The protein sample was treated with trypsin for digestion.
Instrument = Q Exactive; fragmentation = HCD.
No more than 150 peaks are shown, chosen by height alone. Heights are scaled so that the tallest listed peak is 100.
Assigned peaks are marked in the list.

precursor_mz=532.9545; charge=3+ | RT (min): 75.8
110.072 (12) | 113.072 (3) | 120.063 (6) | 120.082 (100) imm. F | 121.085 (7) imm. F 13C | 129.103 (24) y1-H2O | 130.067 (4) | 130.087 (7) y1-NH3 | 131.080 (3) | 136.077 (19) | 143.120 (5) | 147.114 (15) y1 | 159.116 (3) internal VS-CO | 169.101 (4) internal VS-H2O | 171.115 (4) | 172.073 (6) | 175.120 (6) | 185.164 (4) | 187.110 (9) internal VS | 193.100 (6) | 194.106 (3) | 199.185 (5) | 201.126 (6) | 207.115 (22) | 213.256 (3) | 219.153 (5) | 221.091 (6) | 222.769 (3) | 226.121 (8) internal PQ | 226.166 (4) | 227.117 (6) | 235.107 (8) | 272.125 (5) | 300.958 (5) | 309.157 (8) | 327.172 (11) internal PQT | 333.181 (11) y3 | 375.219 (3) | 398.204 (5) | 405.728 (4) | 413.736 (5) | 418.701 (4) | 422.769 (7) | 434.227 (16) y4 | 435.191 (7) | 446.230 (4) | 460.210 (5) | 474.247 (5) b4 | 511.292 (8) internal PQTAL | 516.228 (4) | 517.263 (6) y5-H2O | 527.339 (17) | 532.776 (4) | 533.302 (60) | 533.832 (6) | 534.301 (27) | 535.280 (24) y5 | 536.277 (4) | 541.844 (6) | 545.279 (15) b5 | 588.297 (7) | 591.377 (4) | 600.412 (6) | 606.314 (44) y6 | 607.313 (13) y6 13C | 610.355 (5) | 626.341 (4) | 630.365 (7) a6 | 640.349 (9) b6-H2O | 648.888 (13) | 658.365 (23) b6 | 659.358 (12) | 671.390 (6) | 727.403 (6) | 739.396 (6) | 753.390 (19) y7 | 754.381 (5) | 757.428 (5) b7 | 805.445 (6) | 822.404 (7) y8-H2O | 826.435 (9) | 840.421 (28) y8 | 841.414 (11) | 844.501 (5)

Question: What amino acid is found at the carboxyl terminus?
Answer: Lysine (K)

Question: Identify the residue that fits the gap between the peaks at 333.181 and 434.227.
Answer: The peaks are 101.046 apart, matching threonine (T) with residue mass 101.048.

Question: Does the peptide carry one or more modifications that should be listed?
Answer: No reportable modification.

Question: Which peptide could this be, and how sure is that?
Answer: FPQTALVSFATTGEK
ID confidence: 99%

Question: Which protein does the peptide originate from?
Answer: ER membrane protein complex subunit 1 (EMC1, Q8N766), residues 316 to 330.